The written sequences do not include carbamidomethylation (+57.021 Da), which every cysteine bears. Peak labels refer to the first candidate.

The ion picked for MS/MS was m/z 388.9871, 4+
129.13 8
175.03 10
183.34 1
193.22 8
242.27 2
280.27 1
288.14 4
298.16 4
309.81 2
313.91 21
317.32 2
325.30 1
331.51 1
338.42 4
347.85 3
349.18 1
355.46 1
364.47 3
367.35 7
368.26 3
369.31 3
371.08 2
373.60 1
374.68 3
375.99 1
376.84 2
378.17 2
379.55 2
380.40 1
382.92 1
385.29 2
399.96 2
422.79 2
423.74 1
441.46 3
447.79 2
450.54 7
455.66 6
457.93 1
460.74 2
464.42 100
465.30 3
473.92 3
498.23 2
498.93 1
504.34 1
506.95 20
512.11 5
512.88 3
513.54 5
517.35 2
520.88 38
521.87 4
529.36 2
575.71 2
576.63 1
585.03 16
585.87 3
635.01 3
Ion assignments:
175.03: y1 +R
288.14: y2 +I
385.29: y3 +P
313.91: y5^2 +IK
635.01: y10^2
399.96: b6^2
464.42: b7^2 +E
585.03: b9^2 +IK
129.13: a1
520.88: y8^2 or b8^2
Putative peptide: RKLDREEIKPIR
Match probability: 98%
Also possible: none
Formula: C67H121N23O19
Monoisotopic mass: 1551.9209 Da
Backbone bonds with an ion: 6 of 11
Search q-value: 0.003
Residues whose order the peaks leave open: R1-K2, L3-E6, I8-K9

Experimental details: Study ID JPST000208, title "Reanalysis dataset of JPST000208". Species of origin: Homo sapiens. Sample details: material: cultured cells; health: colorectal cancer; mixed cell lines: SW480 (non-metastatic) and SW620 (metastatic). Proteins were subjected to digestion with trypsin. The instrument in this experiment was LTQ Orbitrap Velos. MS2 resolution: low (0.5 m/z tolerance).